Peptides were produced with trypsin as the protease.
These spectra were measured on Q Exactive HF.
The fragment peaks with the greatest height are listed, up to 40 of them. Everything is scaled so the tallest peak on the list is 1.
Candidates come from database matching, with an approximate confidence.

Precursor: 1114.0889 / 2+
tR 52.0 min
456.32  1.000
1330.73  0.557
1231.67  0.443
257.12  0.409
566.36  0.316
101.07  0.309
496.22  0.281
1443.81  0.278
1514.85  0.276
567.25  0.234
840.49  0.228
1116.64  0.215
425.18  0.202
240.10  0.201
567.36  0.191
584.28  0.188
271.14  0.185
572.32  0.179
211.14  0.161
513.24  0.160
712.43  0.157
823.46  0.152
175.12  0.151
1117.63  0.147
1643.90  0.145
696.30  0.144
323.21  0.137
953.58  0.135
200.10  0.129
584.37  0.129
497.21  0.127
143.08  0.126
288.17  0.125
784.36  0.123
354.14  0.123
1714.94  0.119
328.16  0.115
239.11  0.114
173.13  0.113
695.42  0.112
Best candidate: AAQQNAEAIVDYLQQQPLVK
Confidence: 99%
Also possible: none
PTMs: none; Elemental formula: C98H159N27O32; Calculated mass: 2226.1644 Da; Mass error: -0.5 ppm; Bond coverage: 14 of 19; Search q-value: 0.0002
Explained peaks:
  456.32 y4
  1330.73 y11
  1231.67 y10
  257.12 QQ internal
  101.07 imm Q
  496.22 b5-NH3
  1443.81 y12
  1514.85 y13
  567.25 b6-NH3
  840.49 y7
  1116.64 y9
  567.36 y5-NH3
  584.28 b6
  271.14 b3
  211.14 PL internal
  513.24 b5
  712.43 y6
  823.46 y7-NH3
  1643.90 y14
  696.30 b7-NH3
  953.58 y8
  200.10 AQ internal
  584.37 y5
  143.08 b2
  784.36 b8
  1714.94 y15
  328.16 AQQ internal
  695.42 y6-NH3